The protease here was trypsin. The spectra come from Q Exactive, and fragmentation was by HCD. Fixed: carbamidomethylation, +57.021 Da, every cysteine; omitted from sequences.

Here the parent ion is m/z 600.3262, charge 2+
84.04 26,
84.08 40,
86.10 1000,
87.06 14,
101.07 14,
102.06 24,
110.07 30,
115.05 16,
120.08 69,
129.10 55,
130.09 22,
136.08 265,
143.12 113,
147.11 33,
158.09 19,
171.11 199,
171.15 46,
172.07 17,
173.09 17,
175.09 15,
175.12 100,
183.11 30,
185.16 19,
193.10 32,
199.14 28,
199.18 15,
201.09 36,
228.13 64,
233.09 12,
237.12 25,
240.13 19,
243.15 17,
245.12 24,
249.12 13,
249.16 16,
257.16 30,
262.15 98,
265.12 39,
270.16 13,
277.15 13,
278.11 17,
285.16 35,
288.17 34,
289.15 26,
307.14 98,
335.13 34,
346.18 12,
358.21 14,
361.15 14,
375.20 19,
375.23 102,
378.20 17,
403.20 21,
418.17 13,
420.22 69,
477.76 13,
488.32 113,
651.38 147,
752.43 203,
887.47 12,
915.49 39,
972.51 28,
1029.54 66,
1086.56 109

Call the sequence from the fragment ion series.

The neutral mass is 1198.638 Da for the 2+ precursor at m/z 600.3262.

y ladder as read from the C-terminus, with water plus a proton (19.018) as the base:
y1 175.12: +156.10 = R
y2 262.15: +87.03 = S
y3 375.23: +113.08 = L/I
y4 488.32: +113.09 = L/I
y5 651.38: +163.06 = Y
y6 752.43: +101.05 = T
y7 915.49: +163.06 = Y
y8 972.51: +57.02 = G
y9 1029.54: +57.03 = G
y10 1086.56: +57.02 = G
Between the last y ion and the whole peptide (MH+): 113.09 = L/I

Series: b; read from: N-terminus; start: a proton (1.007):
b2 171.11: +170.10 = a gap that may be A + V, or G + L/I (this step gives no order)
b3 228.13: +57.02 = G
b4 285.16: +57.03 = G

The peptide that matches is LGGGYTYLLSR, with a calculated mass of 1198.635 Da. Telling L from I takes more than these masses.

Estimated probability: 99%
Matched peaks: 86.10 (L/I immonium), 87.06 (internal-GG-CO), 115.05 (internal-GG), 136.08 (Y immonium), 143.12 (a2), 158.09 (y1-NH3), 171.11 (b2), 172.07 (internal-GGG), 175.12 (y1), 228.13 (b3), 237.12 (internal-YT-CO), 245.12 (y2-NH3), 249.16 (internal-YL-CO), 257.16 (a4), 262.15 (y2), 265.12 (internal-YT), 277.15 (internal-YL), 278.11 (internal-GGY), 285.16 (b4), 335.13 (internal-GGGY), 358.21 (y3-NH3), 375.23 (y3), 378.20 (internal-TYL), 477.76 (y8-H2O(2+)), 488.32 (y4), 651.38 (y5), 752.43 (y6), 915.49 (y7), 972.51 (y8), 1029.54 (y9), 1086.56 (y10)